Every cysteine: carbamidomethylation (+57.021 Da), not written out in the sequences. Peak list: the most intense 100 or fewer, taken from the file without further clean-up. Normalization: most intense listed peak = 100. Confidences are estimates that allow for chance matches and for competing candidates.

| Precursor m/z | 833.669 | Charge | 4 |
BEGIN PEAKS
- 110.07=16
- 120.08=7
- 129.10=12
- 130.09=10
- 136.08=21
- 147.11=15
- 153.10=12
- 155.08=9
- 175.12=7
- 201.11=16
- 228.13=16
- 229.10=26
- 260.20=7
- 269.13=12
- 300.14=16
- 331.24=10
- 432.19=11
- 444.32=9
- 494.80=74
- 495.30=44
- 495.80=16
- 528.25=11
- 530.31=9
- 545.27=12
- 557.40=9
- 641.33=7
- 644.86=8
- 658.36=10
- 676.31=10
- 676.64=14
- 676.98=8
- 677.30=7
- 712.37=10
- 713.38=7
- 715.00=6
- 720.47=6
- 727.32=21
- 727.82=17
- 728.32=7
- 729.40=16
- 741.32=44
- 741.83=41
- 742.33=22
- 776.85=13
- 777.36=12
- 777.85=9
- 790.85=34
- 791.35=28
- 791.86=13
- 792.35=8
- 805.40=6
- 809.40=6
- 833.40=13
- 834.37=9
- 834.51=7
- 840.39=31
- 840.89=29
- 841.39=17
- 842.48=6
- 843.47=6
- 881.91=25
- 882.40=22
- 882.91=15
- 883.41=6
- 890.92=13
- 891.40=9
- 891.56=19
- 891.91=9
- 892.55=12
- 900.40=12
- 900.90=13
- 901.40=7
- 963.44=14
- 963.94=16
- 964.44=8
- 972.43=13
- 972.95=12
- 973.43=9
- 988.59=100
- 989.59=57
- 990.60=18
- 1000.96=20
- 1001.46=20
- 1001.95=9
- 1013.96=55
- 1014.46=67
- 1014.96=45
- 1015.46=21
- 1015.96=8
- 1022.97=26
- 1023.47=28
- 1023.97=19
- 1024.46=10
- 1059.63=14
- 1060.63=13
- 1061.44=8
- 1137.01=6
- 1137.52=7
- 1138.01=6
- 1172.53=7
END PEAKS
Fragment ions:
ion	m/z
immonium H	110.07
y1-H2O	129.10
y1-NH3	130.09
immonium Y	136.08
y1	147.11
internal-PG	155.08
internal-PM-CO	201.11
b2	228.13
internal-PM	229.10
y2	260.20
internal-PGN	269.13
internal-PMA	300.14
y3	331.24
internal-PGNY	432.19
y4	444.32
y9²⁺	494.80
y9²⁺+i	495.30
y9²⁺+2i	495.80
y10²⁺	530.31
internal-PGNYL	545.27
y5	557.40
internal-PGNYLI	658.36
y6	720.47
b12²⁺	741.32
b13²⁺	790.85
b13²⁺+i	791.35
b13²⁺+2i	791.86
b14²⁺	840.39
b14²⁺+i	840.89
b14²⁺+2i	841.39
b15-H2O²⁺	881.91
b15-H2O²⁺+i	882.40
b15-H2O²⁺+2i	882.91
b15-H2O²⁺+3i	883.41
b15²⁺	890.92
b25³⁺	963.44
b16²⁺	972.43
y9	988.59
y9+i	989.59
y9+2i	990.60
b17-H2O²⁺	1013.96
b17-H2O²⁺+i	1014.46
b17-H2O²⁺+2i	1014.96
b17-H2O²⁺+3i	1015.46
b17²⁺	1022.97
b17²⁺+i	1023.47
b17²⁺+2i	1023.97
y10	1059.63
y10+i	1060.63
b8	1061.44
b19²⁺	1137.01
b19²⁺+i	1137.52
b19²⁺+2i	1138.01
b20²⁺	1172.53
Assignment: VQLDCRECPEGHVVTYTPMAPGNYLIAIK
P(correct): 0.99
Modifications: only the fixed ones
Chemical formula: C146H231N39O44S3
Theoretical neutral mass: 3330.6199 Da
Bonds covered: 16 of 28
From protein: Filamin-C (FLNC, Q14315)
Protein's organism: Homo sapiens
Neutral mass: 3330.647 Da

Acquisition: Sample origin: Homo sapiens. Sample details: material: cell line; strain: OVCA433. Proteolytic enzyme: trypsin. The fragmentation method was HCD.